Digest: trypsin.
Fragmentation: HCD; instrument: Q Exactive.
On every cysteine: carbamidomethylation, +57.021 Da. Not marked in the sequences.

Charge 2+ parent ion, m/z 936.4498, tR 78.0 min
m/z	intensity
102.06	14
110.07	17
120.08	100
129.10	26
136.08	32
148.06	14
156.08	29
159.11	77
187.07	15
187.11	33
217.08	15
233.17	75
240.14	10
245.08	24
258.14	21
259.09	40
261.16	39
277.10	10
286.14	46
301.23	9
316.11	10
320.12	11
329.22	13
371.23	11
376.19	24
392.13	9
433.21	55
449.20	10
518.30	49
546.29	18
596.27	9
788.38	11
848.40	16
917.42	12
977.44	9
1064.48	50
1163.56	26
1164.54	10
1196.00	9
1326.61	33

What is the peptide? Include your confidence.
FLDGIYVSEKGSIADEE [0.99]

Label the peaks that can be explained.
120.08 -> imm F, 159.11 -> internal VS-CO, 233.17 -> a2, 433.21 -> b4, 1064.48 -> y10, 518.30 -> a5, 286.14 -> internal LDG, 259.09 -> y2-H2O, 261.16 -> b2, 1326.61 -> y12, 187.11 -> internal VS, 136.08 -> imm Y, 1163.56 -> y11, 245.08 -> internal DE, 376.19 -> b3, 258.14 -> internal EK, 546.29 -> b5, 848.40 -> y8, 217.08 -> internal SE, 187.07 -> internal AD, 148.06 -> y1, 102.06 -> imm E, 449.20 -> internal DGIY, 240.14 -> internal EK-H2O, 316.11 -> internal ADE, 277.10 -> y2, 977.44 -> y9, 392.13 -> y3

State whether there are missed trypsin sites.
Missed cleavage count: 1; located after K10.

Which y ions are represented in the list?
y1, y2, y3, y8, y9, y10, y11 and y12.

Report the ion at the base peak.
Ion: imm F. m/z: 120.08. Corresponds to the immonium ion of phenylalanine.

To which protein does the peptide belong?
Large ribosomal subunit protein uL6 alpha-beta domain-containing protein (AXG93_1913s1940, A0A176WLA8), residues 176 to 192.